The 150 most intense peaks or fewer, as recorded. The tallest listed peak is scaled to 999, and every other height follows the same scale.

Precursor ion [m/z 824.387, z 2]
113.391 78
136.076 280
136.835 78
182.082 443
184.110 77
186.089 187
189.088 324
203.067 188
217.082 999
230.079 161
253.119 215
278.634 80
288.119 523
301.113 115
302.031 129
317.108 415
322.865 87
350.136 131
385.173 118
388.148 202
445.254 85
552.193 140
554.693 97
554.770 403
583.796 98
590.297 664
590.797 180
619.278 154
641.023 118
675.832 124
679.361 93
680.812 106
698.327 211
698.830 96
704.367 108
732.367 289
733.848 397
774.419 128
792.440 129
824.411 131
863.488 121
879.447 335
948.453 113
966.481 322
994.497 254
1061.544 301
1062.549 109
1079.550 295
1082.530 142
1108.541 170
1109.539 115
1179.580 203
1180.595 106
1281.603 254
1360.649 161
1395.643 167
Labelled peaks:
182.082 → y1 +Y
253.119 → y2 +A
1360.649 → y12
217.082 → b2 +SE
288.119 → b3 +A
385.173 → b4 +P
619.278 → b6 +PH
732.367 → b7 +I
879.447 → b8 +F
966.481 → b9 +S
1079.550 → b10 +I
583.796 → b11^2 +S
1281.603 → b12 +D
1395.643 → b13 +N
698.327 → b13^2
733.848 → b14^2 +A
350.136 → y3-17
552.193 → y5-17
948.453 → b9-18
1061.544 → b10-18
189.088 → a2
704.367 → a7
186.089 → NA internal
203.067 → SD internal
230.079 → DN internal
301.113 → DNA internal
317.108 → SDN internal
388.148 → SDNA internal
445.254 → PPHI internal
136.076 → immonium Y
698.830 → b13^2+i
1062.549 → b10-18+i
Ranking:
1. SEAPPHIFSISDNAY, 0.99
Modifications: none | Calculated monoisotopic mass: 1646.7577 Da | Share of listed intensity explained: 68% | Bonds covered: 12 of 14 | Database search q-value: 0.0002 | Observed mass: 1646.759 Da | Cleavage: one end was not made by the enzyme | Order taken from the database: S1-E2, P5-H6

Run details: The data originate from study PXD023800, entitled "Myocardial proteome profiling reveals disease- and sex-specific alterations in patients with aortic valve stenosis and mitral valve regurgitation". Sample: Homo sapiens. Cleavage enzyme: trypsin. Ions fragmented via HCD.